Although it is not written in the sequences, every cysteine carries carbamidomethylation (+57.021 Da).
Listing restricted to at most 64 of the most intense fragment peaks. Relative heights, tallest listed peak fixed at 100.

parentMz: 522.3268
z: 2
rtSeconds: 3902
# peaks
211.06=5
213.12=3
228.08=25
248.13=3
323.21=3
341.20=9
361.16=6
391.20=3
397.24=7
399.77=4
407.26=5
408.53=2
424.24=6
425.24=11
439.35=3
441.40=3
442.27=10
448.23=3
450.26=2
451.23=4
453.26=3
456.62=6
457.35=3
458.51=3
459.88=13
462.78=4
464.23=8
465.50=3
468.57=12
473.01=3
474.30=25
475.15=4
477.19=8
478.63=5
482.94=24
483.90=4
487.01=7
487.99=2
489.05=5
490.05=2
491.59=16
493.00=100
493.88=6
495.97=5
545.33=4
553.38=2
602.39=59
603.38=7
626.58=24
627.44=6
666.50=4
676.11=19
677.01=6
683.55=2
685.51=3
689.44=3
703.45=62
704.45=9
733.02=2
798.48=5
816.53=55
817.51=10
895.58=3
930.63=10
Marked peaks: 703.45: y7 | 602.39: y6 | 816.53: y8 | 228.08: b2 | 474.30: y4 | 425.24: b4-NH3 | 817.51: y8 isotope | 442.27: b4 | 930.63: y9 | 341.20: b3 | 704.45: y7 isotope | 603.38: y6 isotope | 361.16: y3 | 424.24: b4-H2O | 798.48: y8-H2O | 211.06: b2-NH3 | 545.33: y5 | 475.15: y4 isotope | 685.51: y7-H2O | 323.21: b3-H2O | 248.13: y2 | 553.38: b6-NH3 | 683.55: b7
Rank 1: INLTGAIITK
Confidence: 0.99
PTMs: none | Cleavages seen: 8 of 9 | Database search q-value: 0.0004 | From protein: Signal recognition particle protein (ffh, Q601Z1) | Location: 238-247 | Species: Mesomycoplasma hyopneumoniae | Residues whose order the peaks leave open: T9-K10

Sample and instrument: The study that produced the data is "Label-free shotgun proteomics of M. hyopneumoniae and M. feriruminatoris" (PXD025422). Species in the dataset: Mesomycoplasma hyopneumoniae 232 and Mycoplasma feriruminatoris. Digestion of the proteins employed trypsin. Recorded with CID fragmentation (instrument: LTQ Orbitrap Velos). Expect fragment mass errors of up to 0.5 m/z.